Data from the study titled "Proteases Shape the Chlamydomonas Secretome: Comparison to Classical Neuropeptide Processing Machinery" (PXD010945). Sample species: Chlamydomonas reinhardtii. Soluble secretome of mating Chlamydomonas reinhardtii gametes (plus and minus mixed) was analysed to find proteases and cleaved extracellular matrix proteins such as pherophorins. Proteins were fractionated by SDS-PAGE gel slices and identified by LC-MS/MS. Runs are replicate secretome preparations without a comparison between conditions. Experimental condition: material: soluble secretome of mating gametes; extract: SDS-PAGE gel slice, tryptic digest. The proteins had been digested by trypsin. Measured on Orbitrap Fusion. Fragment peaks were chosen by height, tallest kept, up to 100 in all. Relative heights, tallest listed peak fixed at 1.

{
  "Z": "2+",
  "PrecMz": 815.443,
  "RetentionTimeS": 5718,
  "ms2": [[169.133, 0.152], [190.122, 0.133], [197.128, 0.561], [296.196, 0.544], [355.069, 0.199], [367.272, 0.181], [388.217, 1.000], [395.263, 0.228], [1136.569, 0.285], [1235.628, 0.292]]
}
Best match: VPVVVTGDFNTLPGSK
Match confidence: fairly high, 90%
Calculated monoisotopic mass: 1628.8774 Da | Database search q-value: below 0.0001 | Protein: Endonuclease/exonuclease/phosphatase domain-containing protein (CHLRE_10g448950v5, A0A2K3DB15) | Position in protein: 286-301
Peak identities:
388.217 y4
1136.569 y11
1235.628 y12
197.128 b2
296.196 b3
395.263 b4
169.133 a2
367.272 a4